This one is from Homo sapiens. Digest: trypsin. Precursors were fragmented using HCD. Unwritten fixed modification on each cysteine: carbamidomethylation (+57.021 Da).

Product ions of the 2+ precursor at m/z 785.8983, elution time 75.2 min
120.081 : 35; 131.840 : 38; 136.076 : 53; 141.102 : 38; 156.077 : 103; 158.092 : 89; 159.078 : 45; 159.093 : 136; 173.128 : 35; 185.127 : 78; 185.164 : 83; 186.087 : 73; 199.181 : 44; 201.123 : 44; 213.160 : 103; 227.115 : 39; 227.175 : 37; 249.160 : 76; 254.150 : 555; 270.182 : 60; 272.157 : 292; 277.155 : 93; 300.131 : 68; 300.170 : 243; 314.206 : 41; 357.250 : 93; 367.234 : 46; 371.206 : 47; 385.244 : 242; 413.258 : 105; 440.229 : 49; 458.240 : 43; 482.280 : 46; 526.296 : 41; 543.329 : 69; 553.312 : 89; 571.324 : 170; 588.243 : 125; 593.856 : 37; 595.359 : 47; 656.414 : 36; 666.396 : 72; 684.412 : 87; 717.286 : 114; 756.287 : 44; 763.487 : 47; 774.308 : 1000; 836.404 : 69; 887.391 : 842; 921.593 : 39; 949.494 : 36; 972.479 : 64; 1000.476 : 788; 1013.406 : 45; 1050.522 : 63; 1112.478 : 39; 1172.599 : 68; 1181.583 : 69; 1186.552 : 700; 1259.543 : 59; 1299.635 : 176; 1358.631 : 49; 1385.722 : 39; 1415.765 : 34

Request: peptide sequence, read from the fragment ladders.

Precursor m/z = 785.8983, charge = 2+, neutral mass = 1569.782 Da.

Reading from the C-terminal end, the y series starts at water plus a proton (19.018):
y1 185.127: +166.109 = R(+10.01)
y ion 588.243: +403.116 = a gap, not read here
y ion 717.286: +129.043 = E
y ion 774.308: +57.022 = G
y ion 887.391: +113.083 = L/I
y ion 1000.476: +113.085 = L/I
y ion 1186.552: +186.076 = W
y ion 1299.635: +113.083 = L/I
Step from the final y ion to the whole peptide (MH+): 271.15 = a gap, not read here

b series, read from the N-terminus, beginning at a proton (1.007):
b2 159.078: +158.071 = a mass that would fit A + S, or G + T
b3 272.157: +113.079 = L/I
b4 385.244: +113.087 = L/I
b5 571.324: +186.080 = W
b6 684.412: +113.088 = L/I

Putting the steps together: [gap 158.071]LLWLLGE[gap 403.116]R[Label:13C(6)15N(4)]. This is not a full sequence. Any L could be I.

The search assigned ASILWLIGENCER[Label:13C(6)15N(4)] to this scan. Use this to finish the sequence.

- AS: calculated 158.069, observed 158.071
- NC[Carbamidomethyl]E: calculated 403.116, observed 403.116
Whole peptide: calculated 1569.785 Da, measured 1569.782.

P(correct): 99%
Fragment ions:
ion	m/z
b2	159.078
imm(W)	159.093
SI-CO internal	173.128
y1	185.127
IL-CO internal	199.181
SI internal	201.123
IL internal	227.175
b3-H2O	254.150
b3	272.157
LW internal	300.170
SIL internal	314.206
a4	357.250
b4-H2O	367.234
b4	385.244
ILW internal	413.258
a5	543.329
b5-H2O	553.312
b5	571.324
y4	588.243
a6	656.414
b6-H2O	666.396
b6	684.412
y5	717.286
y6	774.308
y7	887.391
y8	1000.476
y9	1186.552
y10	1299.635